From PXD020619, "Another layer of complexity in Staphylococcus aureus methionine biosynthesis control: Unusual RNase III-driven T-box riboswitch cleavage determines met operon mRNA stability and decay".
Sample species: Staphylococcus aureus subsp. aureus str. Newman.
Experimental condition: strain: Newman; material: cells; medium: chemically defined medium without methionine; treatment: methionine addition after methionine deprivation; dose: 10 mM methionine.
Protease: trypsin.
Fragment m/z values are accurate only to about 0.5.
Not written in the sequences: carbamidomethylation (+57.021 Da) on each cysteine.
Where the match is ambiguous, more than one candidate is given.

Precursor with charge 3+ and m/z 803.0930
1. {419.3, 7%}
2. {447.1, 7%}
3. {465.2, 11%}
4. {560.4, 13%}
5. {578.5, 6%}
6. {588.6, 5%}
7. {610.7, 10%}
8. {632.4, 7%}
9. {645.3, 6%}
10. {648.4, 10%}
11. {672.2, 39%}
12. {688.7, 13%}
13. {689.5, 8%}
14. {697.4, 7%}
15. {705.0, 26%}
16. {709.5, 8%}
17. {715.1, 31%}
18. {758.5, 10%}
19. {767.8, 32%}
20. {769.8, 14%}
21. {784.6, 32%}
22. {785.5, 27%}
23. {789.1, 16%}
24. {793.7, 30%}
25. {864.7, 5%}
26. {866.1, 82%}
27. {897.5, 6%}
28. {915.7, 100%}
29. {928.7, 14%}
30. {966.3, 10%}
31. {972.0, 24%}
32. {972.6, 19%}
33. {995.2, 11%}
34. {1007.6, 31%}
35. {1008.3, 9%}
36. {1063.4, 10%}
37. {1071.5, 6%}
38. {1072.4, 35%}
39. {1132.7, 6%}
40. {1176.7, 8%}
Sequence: TYEAIVK[+8.0142]GENISR[+10.0083]PSVPESFR[+10.0083] (0.99)
Mods: a heavy SILAC label on K7, a heavy SILAC label on R13 and a heavy SILAC label on R21 | Elemental formula: C87[13C]18H167N19[15N]10O34 | Bonds covered: 9 of 20 | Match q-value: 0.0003 | Order taken from the database: T1-Y2, K7-E9, N10-R13, P14-V16, P17-E18, S19-R21
Peak assignments:
419.3  y3
447.1  b4-H2O
465.2  b4
560.4  b5-H2O
578.5  b5
588.6  b16+++
610.7  y16+++
645.3  y5
672.2  y18+++
705.0  y12++
715.1  y19+++
769.8  y13++ or y20+++
789.1  b14++ or y14-H2O++
866.1  y15++
915.7  y16++
928.7  y8
972.0  y17++
995.2  b18++
1007.6  y18++
1063.4  y19-H2O++
1072.4  y19++